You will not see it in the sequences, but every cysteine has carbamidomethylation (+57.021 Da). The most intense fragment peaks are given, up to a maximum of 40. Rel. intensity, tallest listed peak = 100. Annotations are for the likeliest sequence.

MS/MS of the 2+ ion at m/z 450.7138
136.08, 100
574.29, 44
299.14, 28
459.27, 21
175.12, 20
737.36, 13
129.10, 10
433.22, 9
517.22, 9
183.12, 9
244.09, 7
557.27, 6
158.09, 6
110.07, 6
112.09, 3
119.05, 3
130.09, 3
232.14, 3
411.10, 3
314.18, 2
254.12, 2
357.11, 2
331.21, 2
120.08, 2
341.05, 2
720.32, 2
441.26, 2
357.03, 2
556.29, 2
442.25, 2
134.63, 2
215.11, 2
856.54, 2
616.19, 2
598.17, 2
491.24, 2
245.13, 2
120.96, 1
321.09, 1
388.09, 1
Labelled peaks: {"175.12": "y1", "232.14": "y2", "331.21": "y3", "459.27": "y5", "574.29": "y6", "737.36": "y7", "158.09": "y1-NH3", "215.11": "y2-NH3", "314.18": "y3-NH3", "556.29": "y6-H2O", "557.27": "y6-NH3", "299.14": "a2", "244.09": "int DAG", "112.09": "imm R-NH3", "136.08": "imm Y"}
Top hit: YYDAGVGR, weak; or YDYAGVGR, very weak
Two adjacent residues could be the other way round.
Neutral mass: 899.413 Da

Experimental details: Species sampled: Homo sapiens. Sample details: run type: fraction series; material: kidney cortex biopsy, pooled; fraction: gel slice 15. Proteolysis: trypsin. For these measurements the instrument was Q Exactive HF.